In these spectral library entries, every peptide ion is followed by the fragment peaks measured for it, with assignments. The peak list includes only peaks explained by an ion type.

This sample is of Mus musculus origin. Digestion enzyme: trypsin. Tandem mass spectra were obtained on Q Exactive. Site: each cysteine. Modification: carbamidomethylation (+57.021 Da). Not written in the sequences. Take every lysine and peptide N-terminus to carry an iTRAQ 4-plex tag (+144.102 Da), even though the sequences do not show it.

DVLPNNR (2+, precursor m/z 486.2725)
145.108:4238 "intact tag"; 158.092:1279 "y1-NH3"; 175.119:4426 "y1"; 212.103:2202 "int. PN"; 260.136:9769 "b1"; 272.135:1479 "y2-NH3"; 326.146:1701 "int. PNN"; 331.210:2186 "a2"
359.205:6331 "b2"; 386.178:1485 "y3-NH3"; 444.294:1523 "a3"; 472.289:3816 "b3"; 483.231:5711 "y4-NH3"; 500.257:10000 "y4"; 613.342:3917 "y5"; 712.411:6314 "y6"
Probability correct: 0.95

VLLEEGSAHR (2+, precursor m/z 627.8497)
110.071:4052 "imm. H"; 145.108:7451 "intact tag"; 158.092:1290 "y1-NH3"; 175.119:10000 "y1"; 209.103:570 "int. AH"; 216.182:2676 "a1"; 244.177:4567 "b1"; 295.151:1635 "y2-NH3"
312.177:902 "y2"; 357.261:3171 "b2"; 442.350:831 "a3"; 470.247:586 "y4"; 470.345:1487 "b3"; 510.241:683 "y5-NH3"; 527.268:4219 "y5"; 599.388:1579 "b4"
656.311:4196 "y6"; 767.343:854 "y7-H2O"; 785.354:4755 "y7"; 898.437:6466 "y8"; 994.496:835 "y9-NH3"; 1011.521:9461 "y9"
Probability correct: 0.99

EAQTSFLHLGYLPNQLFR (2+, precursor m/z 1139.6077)
110.071:4203 "imm. H"; 120.081:2080 "imm. F"; 136.076:1383 "imm. Y"; 145.109:2464 "intact tag"; 175.119:5479 "y1"; 212.103:3153 "int. PN"; 223.155:1648 "int. LH-CO"; 246.156:3358 "a1"
251.150:3877 "int. LH"; 274.152:5810 "b1"; 322.187:1925 "y2"; 340.161:6010 "int. PNQ"; 345.189:6411 "b2"; 435.271:1491 "y3"; 445.253:3647 "a3"; 453.245:3554 "int. LPNQ"
471.235:1515 "int. HLGY"; 473.248:10000 "b3"; 556.284:3704 "b4-H2O"; 574.295:3922 "b4"; 643.316:7198 "b5-H2O"; 660.344:1658 "y5-NH3"; 661.328:5078 "b5"; 757.401:2053 "y6-NH3"
774.426:7028 "y6"; 780.402:3203 "a6"; 790.384:8025 "b6-H2O"; 808.394:3544 "b6"; 887.507:1883 "y7"; 921.479:3749 "b7"; 1030.542:1687 "a8"; 1058.533:1356 "b8"
1107.594:8536 "y9"; 1220.676:5373 "y10"; 1357.734:4977 "y11"; 1470.828:1471 "y12"
Probability correct: 0.99

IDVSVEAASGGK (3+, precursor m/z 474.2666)
102.055:2045 "imm. E"; 145.061:465 "int. SG"; 145.108:1432 "intact tag"; 159.077:471 "int. AS"; 229.118:520 "int. VE"; 246.649:442 "y4++"; 258.193:813 "b1"; 273.162:496 "y5-H2O++"
291.215:2551 "y1"; 348.236:4802 "y2"; 373.220:5044 "b2"; 405.258:9209 "y3"; 444.294:792 "a3"; 472.289:5293 "b3"; 492.290:10000 "y4"; 531.326:434 "a4"
541.311:8242 "b4-H2O"; 545.317:1072 "y5-H2O"; 559.321:7168 "b4"; 563.327:2876 "y5"; 616.355:522 "y6-H2O"; 630.396:479 "a5"; 634.365:1320 "y6"; 640.379:5312 "b5-H2O"
658.390:2888 "b5"; 759.438:475 "a6"; 787.433:6328 "b6"; 858.470:1191 "b7"
Probability correct: 0.99